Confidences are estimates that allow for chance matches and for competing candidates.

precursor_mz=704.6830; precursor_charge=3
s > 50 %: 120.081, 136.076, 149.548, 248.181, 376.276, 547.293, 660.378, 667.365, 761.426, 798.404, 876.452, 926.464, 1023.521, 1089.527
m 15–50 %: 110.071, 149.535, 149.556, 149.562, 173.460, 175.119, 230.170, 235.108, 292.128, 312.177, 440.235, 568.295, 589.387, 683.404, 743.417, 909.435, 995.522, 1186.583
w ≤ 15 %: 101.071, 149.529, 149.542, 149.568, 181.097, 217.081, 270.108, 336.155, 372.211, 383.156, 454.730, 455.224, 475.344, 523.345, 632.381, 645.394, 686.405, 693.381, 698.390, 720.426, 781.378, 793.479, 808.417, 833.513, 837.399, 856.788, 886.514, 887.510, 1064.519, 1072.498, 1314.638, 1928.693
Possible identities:
1. [+229.1629]-STELTN[+0.9840]FYQMVQQHR | 0.99
Modifications: a TMT 6/10/11-plex tag on the N-terminus and deamidation on N6
Calculated mass: 2111.0309 Da
Mass error: -1.8 ppm
Bond coverage: 12 of 14
Source protein: Ciliary microtubule inner protein 2C (CIMIP2C, A6NJV1)
Residues: 108-122
Species: Homo sapiens
Neutral mass: 2111.027 Da
Labelled peaks: y1 +R 175.119, y2 +H 312.177, y3 +Q 440.235, y4 +Q 568.295, y5 +V 667.365, y6 +M 798.404, y7 +Q 926.464, y8 +Y 1089.527, b3 +[+229.1629]-STE 547.293, b4 +L 660.378, b5 +T 761.426, b6 +N[+0.9840] 876.452, b7 +F 1023.521, b8 +Y 1186.583, b9 +Q 1314.638, y6-NH3 781.378, y7-NH3 909.435, y7-NH3²⁺ 455.224, y8-NH3 1072.498, b5-H2O 743.417, a4 632.381, a7 995.522, internal-TN[+0.9840] 217.081, internal-YQ 292.128, imm(Q) 101.071, imm(H) 110.071, imm(F) 120.081, imm(Y) 136.076, cleaved tag 230.170

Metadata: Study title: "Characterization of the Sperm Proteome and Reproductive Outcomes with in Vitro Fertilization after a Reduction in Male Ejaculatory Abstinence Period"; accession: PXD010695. This one is from Homo sapiens. Sample details: material: sperm from semen; clinical group: normal. The protein sample was treated with trypsin for digestion. The measurements used Orbitrap Fusion as the mass spectrometer and HCD for fragmentation.